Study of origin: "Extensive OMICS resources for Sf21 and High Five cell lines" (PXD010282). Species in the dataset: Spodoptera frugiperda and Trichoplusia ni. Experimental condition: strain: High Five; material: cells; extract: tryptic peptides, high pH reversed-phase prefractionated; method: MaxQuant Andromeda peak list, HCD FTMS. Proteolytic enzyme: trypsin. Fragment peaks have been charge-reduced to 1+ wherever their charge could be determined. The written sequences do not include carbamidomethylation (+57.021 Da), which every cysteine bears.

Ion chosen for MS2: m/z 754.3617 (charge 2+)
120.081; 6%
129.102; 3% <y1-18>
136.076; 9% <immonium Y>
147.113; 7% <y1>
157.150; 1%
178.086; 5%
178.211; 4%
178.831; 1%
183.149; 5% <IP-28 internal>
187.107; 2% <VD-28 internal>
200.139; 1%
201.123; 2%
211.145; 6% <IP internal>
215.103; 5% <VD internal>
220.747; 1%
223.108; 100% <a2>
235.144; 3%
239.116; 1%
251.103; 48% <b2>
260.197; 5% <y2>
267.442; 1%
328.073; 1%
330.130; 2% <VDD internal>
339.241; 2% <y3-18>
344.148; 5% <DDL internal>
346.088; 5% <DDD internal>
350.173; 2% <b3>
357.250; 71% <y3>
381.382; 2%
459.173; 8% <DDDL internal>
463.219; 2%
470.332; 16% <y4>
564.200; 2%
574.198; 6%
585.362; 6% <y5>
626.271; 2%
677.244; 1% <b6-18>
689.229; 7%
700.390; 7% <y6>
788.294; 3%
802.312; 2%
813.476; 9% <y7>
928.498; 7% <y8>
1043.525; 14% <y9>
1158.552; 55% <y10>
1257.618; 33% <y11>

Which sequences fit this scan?
SYVDDDLDDIPLK
Assignment confidence: very high

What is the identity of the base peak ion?
mz=223.108; ion=a2; description=the first 2 residues (SY), charge 1+, minus CO